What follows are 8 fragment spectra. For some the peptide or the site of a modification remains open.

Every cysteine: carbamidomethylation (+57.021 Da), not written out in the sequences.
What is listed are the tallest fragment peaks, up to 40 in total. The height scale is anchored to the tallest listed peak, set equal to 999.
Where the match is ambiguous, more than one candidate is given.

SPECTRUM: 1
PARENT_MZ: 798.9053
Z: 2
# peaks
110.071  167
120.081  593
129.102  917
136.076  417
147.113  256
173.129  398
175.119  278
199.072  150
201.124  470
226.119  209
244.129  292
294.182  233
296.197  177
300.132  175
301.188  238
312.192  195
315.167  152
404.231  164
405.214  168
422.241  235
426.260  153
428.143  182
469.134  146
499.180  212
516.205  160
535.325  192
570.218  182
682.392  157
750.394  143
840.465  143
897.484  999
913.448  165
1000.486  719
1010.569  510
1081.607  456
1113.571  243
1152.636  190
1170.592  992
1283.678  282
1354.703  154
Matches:
1. NTN[Deamidated]NAAIGSAFLQFK (55%)
2. N[Deamidated]TNNAAIGSAFLQFK (25%)
3. NTNN[Deamidated]AAIGSAFLQFK (20%)
Localization is not certain.
Fragment assignments (top candidate): 120.081 Imm-F, 129.102 y1-H2O, 147.113 y1, 199.072 b2-NH3, 294.182 y2, 404.231 y3-H2O, 405.214 y3-NH3, 422.241 y3, 428.143 b4-NH3, 499.180 b5-NH3, 516.205 b5, 535.325 y4, 570.218 b6-NH3, 682.392 y5, 840.465 y7, 897.484 y8, 1010.569 y9, 1081.607 y10, 1152.636 y11

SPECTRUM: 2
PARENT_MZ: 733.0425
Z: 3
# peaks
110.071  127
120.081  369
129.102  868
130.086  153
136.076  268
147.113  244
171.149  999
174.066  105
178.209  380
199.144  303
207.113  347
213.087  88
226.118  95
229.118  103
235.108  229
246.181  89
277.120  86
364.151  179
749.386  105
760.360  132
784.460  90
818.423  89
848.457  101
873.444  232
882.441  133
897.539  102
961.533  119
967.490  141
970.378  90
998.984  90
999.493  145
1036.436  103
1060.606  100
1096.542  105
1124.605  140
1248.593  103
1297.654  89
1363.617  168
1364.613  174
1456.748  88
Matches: unidentified

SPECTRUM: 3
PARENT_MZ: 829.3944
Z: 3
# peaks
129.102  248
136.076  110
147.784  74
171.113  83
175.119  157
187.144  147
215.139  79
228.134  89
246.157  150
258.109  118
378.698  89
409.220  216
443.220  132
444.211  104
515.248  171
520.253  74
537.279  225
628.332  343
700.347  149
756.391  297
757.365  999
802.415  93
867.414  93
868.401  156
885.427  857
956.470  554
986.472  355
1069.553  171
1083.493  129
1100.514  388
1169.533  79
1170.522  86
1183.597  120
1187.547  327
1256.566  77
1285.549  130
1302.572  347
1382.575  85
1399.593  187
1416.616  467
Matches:
1. KAEDALQEALNN[Deamidated]SNTQGYQYAR at M+1 (98%)
Intensity explained: 90%
Fragment assignments: 136.076 Imm-Y, 175.119 y1, 228.134 internal LN, 246.157 y2, 258.109 internal QE, 378.698 b7^2+, 409.220 y3, 443.220 b8^2+, 444.211 b4, 515.248 b5, 520.253 y4-NH3, 537.279 y4, 628.332 b6, 700.347 y5, 756.391 b7, 757.365 y6, 867.414 b8-H2O, 868.401 b8-NH3, 885.427 b8, 956.470 b9, 986.472 y8, 1069.553 b10, 1083.493 y9-NH3, 1100.514 y9, 1169.533 y10-H2O, 1170.522 y10-NH3, 1183.597 b11, 1187.547 y10, 1285.549 y11-NH3, 1302.572 y11, 1399.593 y12-NH3, 1416.616 y12

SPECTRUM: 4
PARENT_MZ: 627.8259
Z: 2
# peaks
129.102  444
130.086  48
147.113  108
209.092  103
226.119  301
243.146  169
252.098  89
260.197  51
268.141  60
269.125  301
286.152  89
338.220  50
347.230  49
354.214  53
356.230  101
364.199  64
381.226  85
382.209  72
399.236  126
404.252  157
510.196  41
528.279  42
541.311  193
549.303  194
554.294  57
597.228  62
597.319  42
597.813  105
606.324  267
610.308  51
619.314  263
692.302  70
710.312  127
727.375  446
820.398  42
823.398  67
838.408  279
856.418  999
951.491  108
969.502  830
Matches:
1. [Acetyl]-N[Deamidated]KIEGEHGSLK (80%)
2. [Acetyl]-NKIEGEHGSLK at M+1 (10%)
Deamidation and a 13C precursor both add about 1 Da.
Fragment assignments (top candidate): 129.102 y1-H2O, 130.086 y1-NH3, 147.113 y1, 260.197 y2, 347.230 y3, 404.252 y4, 541.311 y5, 549.303 y10^2+, 619.314 precursor-NH3^2+, 727.375 y7, 838.408 y8-H2O, 856.418 y8, 951.491 y9-H2O, 969.502 y9

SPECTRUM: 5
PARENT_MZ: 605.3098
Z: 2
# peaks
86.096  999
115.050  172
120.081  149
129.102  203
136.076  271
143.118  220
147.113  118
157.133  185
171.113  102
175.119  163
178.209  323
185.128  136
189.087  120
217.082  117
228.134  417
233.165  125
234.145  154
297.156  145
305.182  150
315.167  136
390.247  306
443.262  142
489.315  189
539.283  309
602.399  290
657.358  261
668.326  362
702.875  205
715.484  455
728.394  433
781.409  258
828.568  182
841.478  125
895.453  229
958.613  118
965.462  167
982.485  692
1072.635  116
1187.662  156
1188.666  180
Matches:
1. [Acetyl]-ALSNLESFASK at M+1 (90%)
Intensity explained: 42%
Fragment assignments: 86.096 Imm-L/I, 120.081 Imm-F, 129.102 y1-H2O, 147.113 y1, 234.145 y2, 297.156 internal LSN-H2O, 305.182 y3, 315.167 internal LSN, 539.283 y5, 668.326 y6, 781.409 y7, 895.453 y8, 965.462 y9-NH3, 982.485 y9

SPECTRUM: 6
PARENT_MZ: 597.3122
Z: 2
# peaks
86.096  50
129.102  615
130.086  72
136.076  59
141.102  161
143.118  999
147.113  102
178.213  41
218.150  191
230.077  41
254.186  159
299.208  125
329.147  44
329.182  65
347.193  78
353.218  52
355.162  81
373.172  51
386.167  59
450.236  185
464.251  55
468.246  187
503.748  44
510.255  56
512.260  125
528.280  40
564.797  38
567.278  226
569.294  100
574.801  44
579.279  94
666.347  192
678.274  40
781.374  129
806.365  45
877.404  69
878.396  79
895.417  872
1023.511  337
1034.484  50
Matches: unknown

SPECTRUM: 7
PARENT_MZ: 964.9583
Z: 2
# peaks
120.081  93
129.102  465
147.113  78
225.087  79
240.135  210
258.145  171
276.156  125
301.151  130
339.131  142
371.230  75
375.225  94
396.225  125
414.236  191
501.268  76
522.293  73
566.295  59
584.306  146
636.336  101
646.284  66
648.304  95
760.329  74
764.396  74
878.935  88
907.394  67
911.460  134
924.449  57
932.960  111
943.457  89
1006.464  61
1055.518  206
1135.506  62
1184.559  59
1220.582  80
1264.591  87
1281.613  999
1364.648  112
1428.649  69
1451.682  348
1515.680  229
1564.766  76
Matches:
1. [Acetyl]-EKISM[Oxidation]PEGSFQNFVEK at M+1 (99%)
Intensity explained: 66%
Fragment assignments: 120.081 Imm-F, 129.102 y1-H2O, 147.113 y1, 258.145 y2-H2O, 276.156 y2, 375.225 y3, 522.293 y4, 636.336 y5, 646.284 internal PEGSFQ, 764.396 y6, 878.935 y15^2+, 911.460 y7, 1055.518 y9, 1184.559 y10, 1264.591 y11-NH3, 1281.613 y11, 1364.648 y12-CH4SO, 1428.649 y12, 1451.682 y13-CH4SO, 1515.680 y13, 1564.766 y14-CH4SO

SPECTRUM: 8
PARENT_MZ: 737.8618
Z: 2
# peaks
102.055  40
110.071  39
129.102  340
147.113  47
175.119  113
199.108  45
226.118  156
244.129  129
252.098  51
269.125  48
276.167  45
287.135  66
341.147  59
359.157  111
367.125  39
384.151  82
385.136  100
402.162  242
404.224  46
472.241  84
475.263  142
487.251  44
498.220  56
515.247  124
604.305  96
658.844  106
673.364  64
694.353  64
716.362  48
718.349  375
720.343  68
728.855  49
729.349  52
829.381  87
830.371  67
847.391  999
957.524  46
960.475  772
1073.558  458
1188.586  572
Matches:
1. [Acetyl]-DKDLIENEAQTR at M+1 (99%)
Intensity explained: 67%
Fragment assignments: 102.055 Imm-E, 175.119 y1, 244.129 internal KD, 276.167 y2, 404.224 y3, 475.263 y4, 604.305 y5, 658.844 y11^2+, 718.349 y6, 728.855 precursor-NH3^2+, 729.349 precursor-NH3^2+ iso1, 829.381 y7-H2O, 830.371 y7-NH3, 847.391 y7, 960.475 y8, 1073.558 y9, 1188.586 y10

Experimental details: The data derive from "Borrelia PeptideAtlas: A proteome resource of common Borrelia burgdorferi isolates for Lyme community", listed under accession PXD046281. Organism of origin: Borreliella burgdorferi.